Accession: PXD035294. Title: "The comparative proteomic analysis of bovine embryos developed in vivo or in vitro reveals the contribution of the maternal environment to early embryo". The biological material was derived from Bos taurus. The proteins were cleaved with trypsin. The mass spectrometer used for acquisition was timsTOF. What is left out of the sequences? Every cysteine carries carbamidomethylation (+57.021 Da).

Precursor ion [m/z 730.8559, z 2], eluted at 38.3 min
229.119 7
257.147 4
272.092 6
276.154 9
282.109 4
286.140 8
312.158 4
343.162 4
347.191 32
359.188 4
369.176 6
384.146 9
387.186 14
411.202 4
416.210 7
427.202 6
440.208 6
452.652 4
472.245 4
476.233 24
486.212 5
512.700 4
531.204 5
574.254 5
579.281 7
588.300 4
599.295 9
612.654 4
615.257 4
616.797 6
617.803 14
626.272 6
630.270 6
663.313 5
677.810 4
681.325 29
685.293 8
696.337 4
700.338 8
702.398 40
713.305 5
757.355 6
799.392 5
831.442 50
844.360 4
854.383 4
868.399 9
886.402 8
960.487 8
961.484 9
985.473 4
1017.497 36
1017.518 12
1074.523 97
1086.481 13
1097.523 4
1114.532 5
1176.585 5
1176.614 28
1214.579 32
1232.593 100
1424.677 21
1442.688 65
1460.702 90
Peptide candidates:
1. VEGTGGEELLEAEK [0.99]
Modified residues: none | Molecular formula: C61H101N15O26 | Calculated mass: 1459.7042 Da | Error: -4.8 ppm | Explained intensity: 63% | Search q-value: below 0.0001 | Protein match: Paralemmin 3 (PALM3, A0A3Q1LZW1) | Position in protein: 565-578 | Measured neutral mass: 1459.697 Da
Annotation: 1232.59 is y12 | 1074.52 is y10 | 1460.70 is p | 831.44 is y7 | 702.40 is y6 | 1214.58 is y12-H2O | 347.19 is y3 | 681.33 is y13++ | 476.23 is y4 | 387.19 is b4 | 1017.52 is y9 | 961.48 is y8 iso1 | 276.15 is y2 | 960.49 is y8 | 286.14 is b3 | 579.28 is y11-H2O++ | 229.12 is b2 | 630.27 is b7 | 616.80 is y12++ | 369.18 is b4-H2O | 1114.53 is b11 | 588.30 is y11++ | 359.19 is a4 | 854.38 is b9-H2O | 985.47 is b10